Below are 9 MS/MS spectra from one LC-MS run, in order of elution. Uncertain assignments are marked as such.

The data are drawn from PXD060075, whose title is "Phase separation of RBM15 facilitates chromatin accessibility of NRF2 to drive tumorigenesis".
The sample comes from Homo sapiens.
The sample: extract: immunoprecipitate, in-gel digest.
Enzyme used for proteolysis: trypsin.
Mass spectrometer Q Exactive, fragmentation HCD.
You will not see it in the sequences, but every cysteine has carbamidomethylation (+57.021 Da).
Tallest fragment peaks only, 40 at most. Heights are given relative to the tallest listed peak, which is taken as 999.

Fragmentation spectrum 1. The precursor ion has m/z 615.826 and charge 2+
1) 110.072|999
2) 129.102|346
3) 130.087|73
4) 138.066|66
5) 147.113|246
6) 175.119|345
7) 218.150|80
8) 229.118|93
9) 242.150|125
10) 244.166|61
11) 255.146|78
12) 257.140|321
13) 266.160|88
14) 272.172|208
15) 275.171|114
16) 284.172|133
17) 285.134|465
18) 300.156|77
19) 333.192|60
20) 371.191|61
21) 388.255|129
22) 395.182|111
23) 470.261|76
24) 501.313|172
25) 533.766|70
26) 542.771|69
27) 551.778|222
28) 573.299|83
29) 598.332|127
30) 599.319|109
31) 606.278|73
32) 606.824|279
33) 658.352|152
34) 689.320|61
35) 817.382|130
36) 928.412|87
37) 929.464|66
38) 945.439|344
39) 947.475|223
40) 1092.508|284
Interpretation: RVSSLDTSTHK (90%)
Assignments: 147.11 (y1), 284.17 (y2), 573.30 (y5), 658.35 (b6), 947.48 (b9), 542.77 (b10++), 129.10 (y1-H2O), 130.09 (y1-NH3), 266.16 (y2-H2O), 929.46 (b9-H2O), 533.77 (b10-H2O++), 606.82 (parent-H2O++), 110.07 (immonium H)

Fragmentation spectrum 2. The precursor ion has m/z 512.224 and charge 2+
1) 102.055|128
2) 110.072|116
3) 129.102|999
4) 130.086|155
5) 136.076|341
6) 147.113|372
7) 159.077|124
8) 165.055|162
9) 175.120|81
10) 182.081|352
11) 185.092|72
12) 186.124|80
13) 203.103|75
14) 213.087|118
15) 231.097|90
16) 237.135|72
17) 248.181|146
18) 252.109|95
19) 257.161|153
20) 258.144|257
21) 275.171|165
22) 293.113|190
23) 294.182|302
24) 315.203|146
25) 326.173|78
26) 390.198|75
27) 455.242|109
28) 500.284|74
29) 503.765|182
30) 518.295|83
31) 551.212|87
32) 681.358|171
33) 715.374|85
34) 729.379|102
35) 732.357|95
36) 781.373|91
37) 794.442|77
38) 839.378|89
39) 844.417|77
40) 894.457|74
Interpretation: TGSNIDCEK (90%)
Assignments: 147.11 (y1), 551.21 (y4), 159.08 (b2), 129.10 (y1-H2O), 130.09 (y1-NH3), 258.14 (y2-H2O), 102.06 (immonium E)

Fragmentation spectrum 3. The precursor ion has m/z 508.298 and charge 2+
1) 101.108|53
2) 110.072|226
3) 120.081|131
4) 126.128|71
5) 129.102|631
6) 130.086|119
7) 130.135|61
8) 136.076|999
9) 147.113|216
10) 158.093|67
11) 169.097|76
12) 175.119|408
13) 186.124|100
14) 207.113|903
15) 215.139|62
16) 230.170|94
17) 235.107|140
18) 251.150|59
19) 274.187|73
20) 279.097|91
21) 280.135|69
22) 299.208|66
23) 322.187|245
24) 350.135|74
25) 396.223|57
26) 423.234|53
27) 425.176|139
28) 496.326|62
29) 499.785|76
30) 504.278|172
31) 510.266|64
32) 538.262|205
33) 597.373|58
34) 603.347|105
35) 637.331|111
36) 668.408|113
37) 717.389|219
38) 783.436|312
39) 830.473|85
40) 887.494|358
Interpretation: KKPGTSLER (85%) or something unlisted (15%)
Assignments: 175.12 (y1), 504.28 (y4), 887.49 (y8), 158.09 (y1-NH3), 101.11 (a1), 499.79 (parent-NH3++)

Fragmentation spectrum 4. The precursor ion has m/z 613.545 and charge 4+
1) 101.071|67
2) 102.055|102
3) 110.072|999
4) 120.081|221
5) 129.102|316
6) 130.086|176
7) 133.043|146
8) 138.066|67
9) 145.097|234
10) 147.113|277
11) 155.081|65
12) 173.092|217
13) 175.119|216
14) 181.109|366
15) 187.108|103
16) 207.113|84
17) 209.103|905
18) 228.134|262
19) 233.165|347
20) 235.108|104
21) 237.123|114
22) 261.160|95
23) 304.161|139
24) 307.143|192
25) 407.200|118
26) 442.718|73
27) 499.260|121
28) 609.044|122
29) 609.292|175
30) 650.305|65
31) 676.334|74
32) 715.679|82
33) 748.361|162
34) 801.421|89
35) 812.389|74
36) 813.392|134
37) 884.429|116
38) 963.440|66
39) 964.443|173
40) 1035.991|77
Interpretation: HATAEEVEEEERDRIPGPVCK (90%)
Assignments: 147.11 (y1), 307.14 (y2), 1035.99 (y17++), 748.36 (y19+++), 209.10 (b2), 650.31 (b17+++), 715.68 (b19+++), 129.10 (y1-H2O), 130.09 (y1-NH3), 181.11 (a2), 609.04 (parent-H2O++++), 609.29 (parent-NH3++++), 145.10 (AT-CO internal), 155.08 (PG internal), 173.09 (AT internal), 102.06 (immonium E), 110.07 (immonium H), 133.04 (immonium C(cam))

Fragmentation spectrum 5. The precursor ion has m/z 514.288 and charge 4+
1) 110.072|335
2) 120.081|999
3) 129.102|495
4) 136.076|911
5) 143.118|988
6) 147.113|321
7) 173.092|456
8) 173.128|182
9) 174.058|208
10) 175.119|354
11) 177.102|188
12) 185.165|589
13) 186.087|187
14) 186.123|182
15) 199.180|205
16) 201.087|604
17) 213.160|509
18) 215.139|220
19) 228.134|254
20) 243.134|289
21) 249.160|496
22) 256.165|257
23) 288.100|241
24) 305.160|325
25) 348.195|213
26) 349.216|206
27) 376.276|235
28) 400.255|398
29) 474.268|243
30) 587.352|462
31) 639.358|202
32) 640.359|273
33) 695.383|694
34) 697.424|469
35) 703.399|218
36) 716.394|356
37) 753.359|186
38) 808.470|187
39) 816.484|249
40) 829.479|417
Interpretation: YLEGTGSVAGVVLLPEGHKK (60%) or something unlisted (40%)
Assignments: 147.11 (y1), 695.38 (y6), 348.20 (y6++), 808.47 (y7), 129.10 (y1-H2O), 249.16 (a2), 228.13 (VAG internal), 256.17 (GVV internal), 110.07 (immonium H), 136.08 (immonium Y)

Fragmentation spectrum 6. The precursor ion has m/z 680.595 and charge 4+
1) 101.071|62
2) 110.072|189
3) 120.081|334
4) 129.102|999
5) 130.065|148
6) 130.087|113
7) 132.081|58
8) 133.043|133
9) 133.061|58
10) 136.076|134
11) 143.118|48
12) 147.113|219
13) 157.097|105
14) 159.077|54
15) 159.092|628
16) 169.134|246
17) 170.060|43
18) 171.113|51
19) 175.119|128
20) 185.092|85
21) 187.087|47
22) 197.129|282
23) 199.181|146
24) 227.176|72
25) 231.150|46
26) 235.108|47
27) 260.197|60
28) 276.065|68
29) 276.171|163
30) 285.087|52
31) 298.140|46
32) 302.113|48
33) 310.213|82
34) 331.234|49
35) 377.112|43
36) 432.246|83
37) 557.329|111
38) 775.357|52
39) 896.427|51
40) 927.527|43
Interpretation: FKPVIGTWDCDTCLVQNKPEAIK (90%)
Assignments: 147.11 (y1), 260.20 (y2), 331.23 (y3), 557.33 (y5), 927.53 (y8), 276.17 (b2), 129.10 (y1-H2O), 130.09 (y1-NH3), 298.14 (PEA internal), 310.21 (PVI internal), 377.11 (CDT internal), 101.07 (immonium Q), 120.08 (immonium F), 133.04 (immonium C(cam)), 159.09 (immonium W)

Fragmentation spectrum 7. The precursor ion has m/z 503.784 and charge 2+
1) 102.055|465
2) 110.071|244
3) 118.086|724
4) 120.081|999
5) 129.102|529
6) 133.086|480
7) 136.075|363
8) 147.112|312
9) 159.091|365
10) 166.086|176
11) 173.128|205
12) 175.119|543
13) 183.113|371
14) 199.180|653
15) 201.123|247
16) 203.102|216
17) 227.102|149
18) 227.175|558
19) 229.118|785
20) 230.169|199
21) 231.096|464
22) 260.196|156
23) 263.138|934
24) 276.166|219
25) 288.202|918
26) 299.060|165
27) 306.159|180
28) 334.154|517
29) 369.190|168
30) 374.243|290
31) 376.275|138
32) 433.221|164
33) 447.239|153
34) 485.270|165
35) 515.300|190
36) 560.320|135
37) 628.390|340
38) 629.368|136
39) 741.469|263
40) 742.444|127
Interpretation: LLFWVTEV (99%)
Assignments: 118.09 (y1), 447.24 (y4), 227.18 (b2), 374.24 (b3), 560.32 (b4), 229.12 (y2-H2O), 199.18 (a2), 433.22 (FWV internal), 102.06 (immonium E), 120.08 (immonium F), 159.09 (immonium W)

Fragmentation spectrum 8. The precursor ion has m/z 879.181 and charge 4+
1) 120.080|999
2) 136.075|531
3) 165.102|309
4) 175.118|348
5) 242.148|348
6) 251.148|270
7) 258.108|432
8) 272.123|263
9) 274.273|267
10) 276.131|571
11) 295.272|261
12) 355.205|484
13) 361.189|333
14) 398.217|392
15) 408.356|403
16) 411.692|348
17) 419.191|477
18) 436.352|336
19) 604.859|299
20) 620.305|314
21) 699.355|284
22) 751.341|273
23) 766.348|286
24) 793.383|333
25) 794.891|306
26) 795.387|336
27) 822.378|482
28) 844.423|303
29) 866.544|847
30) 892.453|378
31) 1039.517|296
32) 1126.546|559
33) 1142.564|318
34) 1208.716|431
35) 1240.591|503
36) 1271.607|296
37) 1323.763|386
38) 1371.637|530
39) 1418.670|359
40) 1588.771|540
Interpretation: FQSSAVMALQEASEAYLVGLFEDTNLCAIHAK (90%)
Assignments: 355.21 (y3), 699.36 (y6), 1142.56 (y10), 1271.61 (y11), 1418.67 (y12), 1588.77 (y14), 794.89 (y14++), 844.42 (y15++), 276.13 (b2), 620.31 (b6), 751.34 (b7), 822.38 (b8), 398.22 (y7-NH3++), 892.45 (y16-NH3++), 242.15 (LQ internal), 251.15 (IH internal), 258.11 (QE internal), 120.08 (immonium F), 136.08 (immonium Y), 795.39 (y14++ iso1)

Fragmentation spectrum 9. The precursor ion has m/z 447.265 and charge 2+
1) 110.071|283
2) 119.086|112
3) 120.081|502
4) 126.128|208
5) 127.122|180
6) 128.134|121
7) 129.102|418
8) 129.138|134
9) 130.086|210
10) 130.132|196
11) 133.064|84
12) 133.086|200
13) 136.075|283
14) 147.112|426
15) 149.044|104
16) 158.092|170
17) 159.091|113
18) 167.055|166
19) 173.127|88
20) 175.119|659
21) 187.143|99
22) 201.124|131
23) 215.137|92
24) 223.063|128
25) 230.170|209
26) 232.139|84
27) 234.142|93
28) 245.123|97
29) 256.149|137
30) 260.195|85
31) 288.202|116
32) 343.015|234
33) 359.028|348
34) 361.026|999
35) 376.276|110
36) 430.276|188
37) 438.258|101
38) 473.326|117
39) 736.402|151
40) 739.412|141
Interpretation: KSYLNIR (70%) or KNIYSIR (15%) or KSFRLSR (5%) or something unlisted (10%)
Another sequence also explains some of the peaks.
Assignments for the first candidate: 175.12 (y1), 288.20 (y2), 158.09 (y1-NH3), 438.26 (parent-H2O++), 136.08 (immonium Y)